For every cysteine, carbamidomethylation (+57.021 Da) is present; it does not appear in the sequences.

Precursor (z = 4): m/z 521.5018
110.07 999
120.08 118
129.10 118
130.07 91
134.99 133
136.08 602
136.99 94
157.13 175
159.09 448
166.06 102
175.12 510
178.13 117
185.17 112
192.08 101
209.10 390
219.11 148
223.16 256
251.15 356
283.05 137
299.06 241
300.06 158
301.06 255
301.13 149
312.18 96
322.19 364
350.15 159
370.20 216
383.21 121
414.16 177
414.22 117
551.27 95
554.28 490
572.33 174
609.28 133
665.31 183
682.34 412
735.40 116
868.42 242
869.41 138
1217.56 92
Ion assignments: y1 +R (175.12), y2 +H (312.18), y3 +A (383.21), y5 +GN (554.28), y6 +Q (682.34), y7 +W (868.42), y10 +PDH (1217.56), y10^2 (609.28), b3 +LAH (322.19), b5 +IH (572.33), b6 +Y (735.40), y6-NH3 (665.31), a2 (157.13), AH internal (209.10), HI-CO internal (223.16), HI internal (251.15), HY internal (301.13), PDH internal (350.15), HIHY internal (551.27), immonium H (110.07), immonium Y (136.08), immonium W (159.09)
Assignment: LAHIHYMPDHWQGNAHR
How sure: 99%
Elemental formula: C93H131N31O23S | Calculated monoisotopic mass: 2081.9755 Da | Precursor error: +1.3 ppm | Bond coverage: 10 of 16 | Protein: Autophagy-related protein 9A (ATG9A, Q7Z3C6) | Measured neutral mass: 2081.978 Da | Order not shown by the fragments: L1-H3, I4-H5, P8-H10, G13-N14

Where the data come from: Sample from Homo sapiens. The experiment used HCD for fragmentation.